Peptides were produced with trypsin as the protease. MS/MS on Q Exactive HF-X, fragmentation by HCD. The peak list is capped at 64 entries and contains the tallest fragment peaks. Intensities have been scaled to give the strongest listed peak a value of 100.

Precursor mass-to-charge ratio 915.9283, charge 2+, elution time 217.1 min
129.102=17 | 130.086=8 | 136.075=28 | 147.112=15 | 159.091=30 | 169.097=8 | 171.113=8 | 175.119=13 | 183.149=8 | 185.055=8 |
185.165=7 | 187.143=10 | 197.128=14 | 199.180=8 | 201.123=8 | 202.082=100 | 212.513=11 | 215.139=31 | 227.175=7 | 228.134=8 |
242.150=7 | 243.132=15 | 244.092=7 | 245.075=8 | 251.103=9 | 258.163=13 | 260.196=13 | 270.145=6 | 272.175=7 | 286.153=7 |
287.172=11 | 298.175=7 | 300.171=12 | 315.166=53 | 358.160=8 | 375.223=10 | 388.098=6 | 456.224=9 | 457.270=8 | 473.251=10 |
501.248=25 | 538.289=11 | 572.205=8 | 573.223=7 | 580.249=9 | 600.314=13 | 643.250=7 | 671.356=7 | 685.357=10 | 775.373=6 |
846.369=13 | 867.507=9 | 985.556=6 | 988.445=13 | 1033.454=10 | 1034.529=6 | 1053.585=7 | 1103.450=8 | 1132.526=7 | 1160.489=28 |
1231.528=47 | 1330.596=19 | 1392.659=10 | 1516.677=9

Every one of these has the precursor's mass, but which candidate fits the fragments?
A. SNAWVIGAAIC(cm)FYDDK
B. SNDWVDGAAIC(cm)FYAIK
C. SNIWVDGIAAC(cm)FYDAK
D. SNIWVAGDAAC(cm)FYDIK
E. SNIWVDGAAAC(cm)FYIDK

D
b and y ions matched: 5 for A, 3 for B, 8 for C, 16 for D and 13 for E.

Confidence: probable
Labelled peaks: {"147.112": "y1", "260.196": "y2", "375.223": "y3", "538.289": "y4", "685.357": "y5", "846.369": "y6", "988.445": "y8", "1160.489": "y10", "1231.528": "y11", "1330.596": "y12", "1516.677": "y13", "202.082": "b2", "315.166": "b3", "501.248": "b4", "600.314": "b5", "671.356": "b6", "129.102": "y1-18", "130.086": "y1-17", "185.055": "b2-17", "287.172": "a3", "473.251": "a4", "171.113": "internal-VA", "228.134": "internal-NI", "244.092": "internal-AGD", "272.175": "internal-IW-28", "286.153": "internal-WV", "300.171": "internal-IW", "136.075": "imm Y", "159.091": "imm W"}